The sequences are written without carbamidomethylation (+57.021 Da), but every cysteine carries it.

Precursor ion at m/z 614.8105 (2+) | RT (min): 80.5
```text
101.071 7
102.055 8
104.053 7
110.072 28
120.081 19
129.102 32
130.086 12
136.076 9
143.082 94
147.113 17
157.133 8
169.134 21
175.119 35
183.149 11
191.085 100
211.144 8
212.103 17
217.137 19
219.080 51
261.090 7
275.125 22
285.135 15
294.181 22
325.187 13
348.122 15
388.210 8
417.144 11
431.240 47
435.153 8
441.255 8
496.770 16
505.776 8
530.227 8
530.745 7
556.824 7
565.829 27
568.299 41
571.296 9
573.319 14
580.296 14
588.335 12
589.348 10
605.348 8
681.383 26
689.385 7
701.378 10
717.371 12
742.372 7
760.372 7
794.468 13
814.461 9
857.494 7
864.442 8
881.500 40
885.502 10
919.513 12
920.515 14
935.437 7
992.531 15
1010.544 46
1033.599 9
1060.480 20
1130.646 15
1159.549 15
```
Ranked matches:
#1 SMESLIHHFK [99%]
PTMs: none
Precursor mass error: -0.5 ppm
Bond coverage: 9 of 9
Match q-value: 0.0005
Taxon: Mus musculus
Measured neutral mass: 1227.606 Da
Stretches of unproven order: none
Explained peaks:
191.085: a2
219.080: b2
431.240: y3
1010.544: y8
568.299: y4
881.500: y7
129.102: y1-H2O
110.072: imm H
681.383: y5
294.181: y2
275.125: int(HH)
120.081: imm F
147.113: y1
496.770: y8-H2O++
348.122: b3
285.135: int(HF)
992.531: y8-H2O
794.468: y6
130.086: y1-NH3
417.144: b4-H2O
571.296: y9++
441.255: y7++
388.210: int(IHH)
435.153: b4
505.776: y8++
530.227: b5-H2O
102.055: imm E
261.090: int(ME)
935.437: b8
104.053: imm M

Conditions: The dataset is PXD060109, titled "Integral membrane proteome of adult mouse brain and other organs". Material from Mus musculus was analysed. Sample details: genotype: wild type; material: heart; extract: integral membrane fraction (carbonate-extracted); time: adult. Digested with trypsin.